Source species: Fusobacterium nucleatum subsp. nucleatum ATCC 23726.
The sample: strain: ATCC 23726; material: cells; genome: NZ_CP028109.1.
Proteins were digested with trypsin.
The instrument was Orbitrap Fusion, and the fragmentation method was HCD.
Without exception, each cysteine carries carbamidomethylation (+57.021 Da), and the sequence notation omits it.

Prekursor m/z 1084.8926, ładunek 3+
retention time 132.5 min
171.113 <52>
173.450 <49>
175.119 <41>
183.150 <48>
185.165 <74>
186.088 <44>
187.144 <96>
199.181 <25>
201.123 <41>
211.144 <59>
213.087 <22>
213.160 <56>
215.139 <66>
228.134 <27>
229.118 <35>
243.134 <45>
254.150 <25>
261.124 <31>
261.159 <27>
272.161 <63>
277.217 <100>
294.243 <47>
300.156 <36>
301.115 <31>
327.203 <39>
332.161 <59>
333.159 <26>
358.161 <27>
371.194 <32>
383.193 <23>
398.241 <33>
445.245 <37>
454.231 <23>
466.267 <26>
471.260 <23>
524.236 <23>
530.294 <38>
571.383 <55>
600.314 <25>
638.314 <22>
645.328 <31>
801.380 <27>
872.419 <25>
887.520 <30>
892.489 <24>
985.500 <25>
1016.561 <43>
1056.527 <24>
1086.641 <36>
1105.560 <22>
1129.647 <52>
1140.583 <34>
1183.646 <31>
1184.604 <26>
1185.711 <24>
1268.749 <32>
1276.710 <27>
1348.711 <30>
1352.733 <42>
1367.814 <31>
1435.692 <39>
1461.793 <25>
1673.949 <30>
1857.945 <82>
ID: TIGLEAPYALLSSAISMVGGHGAALAYGDTFAK (strong)
Modifications: none
Precursor mass error: +0.7 ppm
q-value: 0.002
Protein match: Sodium/glutamate symporter (gltS, Q8RI35)
Organism: Fusobacterium nucleatum
Neutral mass: 3251.656 Da
Order not fixed by the main ion series: T1-I2, L4-V18, G19-H21, G22-A23, G28-D29, T30-K33
Assignments:
171.113 <52> (none)
173.450 <49> (none)
175.119 <41> (none)
183.150 <48> (none)
185.165 <74> (none)
186.088 <44> (none)
187.144 <96> (a2)
199.181 <25> (none)
201.123 <41> (y2-NH3)
211.144 <59> (none)
213.087 <22> (none)
213.160 <56> (none)
215.139 <66> (b2)
228.134 <27> (none)
229.118 <35> (none)
243.134 <45> (none)
254.150 <25> (b3-H2O)
261.124 <31> (none)
261.159 <27> (none)
272.161 <63> (b3)
277.217 <100> (none)
294.243 <47> (none)
300.156 <36> (int(GLE))
301.115 <31> (none)
327.203 <39> (int(AALA))
332.161 <59> (int(APY))
333.159 <26> (none)
358.161 <27> (none)
371.194 <32> (int(GLEA))
383.193 <23> (none)
398.241 <33> (none)
445.245 <37> (int(PYAL))
454.231 <23> (none)
466.267 <26> (y4)
471.260 <23> (none)
524.236 <23> (none)
530.294 <38> (none)
571.383 <55> (none)
600.314 <25> (none)
638.314 <22> (y6)
645.328 <31> (none)
801.380 <27> (y7)
872.419 <25> (y8)
887.520 <30> (none)
892.489 <24> (none)
985.500 <25> (y9)
1016.561 <43> (none)
1056.527 <24> (y10)
1086.641 <36> (none)
1105.560 <22> (none)
1129.647 <52> (none)
1140.583 <34> (none)
1183.646 <31> (none)
1184.604 <26> (y12)
1185.711 <24> (none)
1268.749 <32> (none)
1276.710 <27> (none)
1348.711 <30> (none)
1352.733 <42> (none)
1367.814 <31> (none)
1435.692 <39> (y15)
1461.793 <25> (none)
1673.949 <30> (none)
1857.945 <82> (none)